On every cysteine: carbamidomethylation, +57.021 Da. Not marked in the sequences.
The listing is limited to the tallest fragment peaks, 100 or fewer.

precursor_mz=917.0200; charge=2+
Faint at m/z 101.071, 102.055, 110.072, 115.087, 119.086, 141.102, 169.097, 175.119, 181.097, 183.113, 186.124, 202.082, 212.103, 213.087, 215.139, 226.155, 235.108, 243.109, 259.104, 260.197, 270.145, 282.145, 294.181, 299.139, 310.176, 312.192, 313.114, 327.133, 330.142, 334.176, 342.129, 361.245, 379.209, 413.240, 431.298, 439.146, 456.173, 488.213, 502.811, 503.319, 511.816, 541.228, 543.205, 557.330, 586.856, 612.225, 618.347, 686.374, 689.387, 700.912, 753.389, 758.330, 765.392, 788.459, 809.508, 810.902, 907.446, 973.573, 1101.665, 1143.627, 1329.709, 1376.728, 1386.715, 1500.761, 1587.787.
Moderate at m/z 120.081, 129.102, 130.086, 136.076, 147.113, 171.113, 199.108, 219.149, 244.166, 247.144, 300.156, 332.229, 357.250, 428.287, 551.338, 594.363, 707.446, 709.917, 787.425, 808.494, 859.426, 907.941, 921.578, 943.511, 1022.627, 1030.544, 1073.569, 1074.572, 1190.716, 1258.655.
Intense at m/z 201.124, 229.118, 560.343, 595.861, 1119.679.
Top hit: [Carbamyl]-ATAKDIAPTLTLYVGKK
Confidence in the match: good, 90%
Modifications: carbamylation on the N-terminus; Formula: C83H141N21O25; Calculated mass: 1832.0407 Da; Backbone bonds with an ion: 11 of 16; Neutral mass: 1832.025 Da
Assigned peaks:
| m/z | ion |
|---|---|
| 129.10 | y1-H2O |
| 130.09 | y1-NH3 |
| 136.08 | immonium Y |
| 141.10 | int(AP-CO) |
| 147.11 | y1 |
| 169.10 | int(AP) |
| 171.11 | int(PT-CO) |
| 181.10 | int(PT-H2O) |
| 186.12 | int(GK) |
| 199.11 | int(PT) |
| 201.12 | int(DI-CO) |
| 215.14 | int(TL) |
| 229.12 | int(DI) |
| 270.15 | int(APT) |
| 294.18 | int(PTL-H2O) |
| 300.16 | int(DIA) |
| 312.19 | int(PTL) |
| 332.23 | y3 |
| 413.24 | int(PTLT) |
| 431.30 | y4 |
| 502.81 | y9-H2O++ |
| 511.82 | y9++ |
| 551.34 | y10-H2O++ |
| 560.34 | y10++ |
| 586.86 | y11-H2O++ |
| 594.36 | y5 |
| 595.86 | y11++ |
| 689.39 | int(PTLTLY) |
| 700.91 | y13-H2O++ |
| 707.45 | y6 |
| 709.92 | y13++ |
| 808.49 | y7 |
| 921.58 | y8 |
| 1022.63 | y9 |
| 1101.67 | y10-H2O |
| 1119.68 | y10 |
| 1190.72 | y11 |

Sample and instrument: The sample was taken from Homo sapiens. Recorded for this sample: material: blood plasma; clinical group: obesity; extract: undepleted plasma digest. MS/MS fragmentation: HCD.